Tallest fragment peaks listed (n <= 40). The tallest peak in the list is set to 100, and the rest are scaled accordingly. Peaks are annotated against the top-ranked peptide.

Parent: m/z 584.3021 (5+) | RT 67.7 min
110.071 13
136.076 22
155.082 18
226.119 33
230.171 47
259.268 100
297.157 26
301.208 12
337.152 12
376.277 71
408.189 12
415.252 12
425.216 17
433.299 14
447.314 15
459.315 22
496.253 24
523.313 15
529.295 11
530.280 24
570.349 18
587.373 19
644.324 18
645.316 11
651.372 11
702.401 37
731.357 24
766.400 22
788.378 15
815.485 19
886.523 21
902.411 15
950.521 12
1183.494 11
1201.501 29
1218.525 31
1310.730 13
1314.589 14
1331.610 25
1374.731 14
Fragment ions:
y1 376.277
y2 523.313
y3 651.372
y4 766.400
y6 950.521
y11 1374.731
b1 301.208
b2 415.252
b3 529.295
b4 644.324
b5 731.357
b6 788.378
b10 1218.525
b11 1331.610
y2-CH4SO 459.315
y3-CH4SO 587.373
y4-CH4SO 702.401
y5-CH4SO 815.485
y6-CH4SO 886.523
y11-CH4SO 1310.730
b10-NH3 1201.501
b11-NH3 1314.589
int PGA 226.119
int PGAA 297.157
int PGAAQ 425.216
int PGAAQA 496.253
cleaved tag 230.171
Plausible peptides:
1. [TMT6plex]-ANNN[Deamidated]SGNSNN[Deamidated]LLVPGAAQAIDQM[Oxidation]K[TMT6plex] (30%)
2. [TMT6plex]-ANNN[Deamidated]SGNSN[Deamidated]NLLVPGAAQAIDQM[Oxidation]K[TMT6plex] (25%)
3. [TMT6plex]-ANN[Deamidated]NSGNSNN[Deamidated]LLVPGAAQAIDQM[Oxidation]K[TMT6plex] (20%)
4. [TMT6plex]-ANN[Deamidated]NSGNSN[Deamidated]NLLVPGAAQAIDQM[Oxidation]K[TMT6plex] (15%)
Species: Bacillus subtilis

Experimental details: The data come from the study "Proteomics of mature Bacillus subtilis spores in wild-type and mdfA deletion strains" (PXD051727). Taxon: Bacillus subtilis PY79. Conditions of this sample: strain: PY79; material: mature spores; extract: high pH reversed-phase peptide fraction; fraction: 3. Proteolytic enzyme: trypsin. Instrument used: Orbitrap Fusion.